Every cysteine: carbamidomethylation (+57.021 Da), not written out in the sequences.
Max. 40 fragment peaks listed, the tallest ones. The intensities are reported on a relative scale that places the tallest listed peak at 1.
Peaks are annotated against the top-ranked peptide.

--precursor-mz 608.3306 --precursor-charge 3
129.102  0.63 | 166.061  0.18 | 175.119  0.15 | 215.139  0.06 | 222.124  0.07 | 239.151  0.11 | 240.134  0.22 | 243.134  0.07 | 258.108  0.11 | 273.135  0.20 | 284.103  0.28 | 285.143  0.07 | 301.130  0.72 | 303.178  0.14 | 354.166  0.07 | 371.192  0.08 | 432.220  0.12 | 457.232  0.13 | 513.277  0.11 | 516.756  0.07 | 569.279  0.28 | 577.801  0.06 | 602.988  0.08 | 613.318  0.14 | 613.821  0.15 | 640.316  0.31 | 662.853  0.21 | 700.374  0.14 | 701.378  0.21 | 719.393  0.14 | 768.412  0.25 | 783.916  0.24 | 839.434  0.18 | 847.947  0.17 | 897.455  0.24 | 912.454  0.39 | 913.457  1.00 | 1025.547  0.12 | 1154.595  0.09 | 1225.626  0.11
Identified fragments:
mz,ion
175.12,y1 +R
303.18,y3 +GA
432.22,y4 +E
569.28,y5 +H
285.14,y5(2+)
640.32,y6 +A
768.41,y7 +K
897.46,y8 +E
1025.55,y9 +K
513.28,y9(2+)
1154.60,y10 +E
577.80,y10(2+)
1225.63,y11 +A
613.32,y11(2+)
662.85,y12(2+) +V
719.39,y13(2+) +I
783.92,y14(2+) +E
847.95,y15(2+) +Q
839.43,y15-NH3(2+)
239.15,b2-H2O
240.13,b2-NH3
215.14,internal EI-CO
243.13,internal EI
258.11,internal QE
371.19,internal QEI
613.82,y11(2+) isotope
Candidates, best first: {"KQEIVAEKEKAHEGAR": "almost certain, 99%"}
Mods: none; Error: +0.1 ppm; Matched intensity: 49%; Protein: Coronin-1C (CORO1C, Q9ULV4); Protein positions: 205-220; Taxon: Homo sapiens

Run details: Organism(s): Homo sapiens. Recorded for this sample: clinical group: histologically normal; time: fetal; material: ovary; extract: basic reversed-phase peptide fractionation; method: basic reversed-phase fractionation, LTQ Orbitrap Elite; fraction: 06. Cleavage enzyme: trypsin. Fragmentation used: HCD.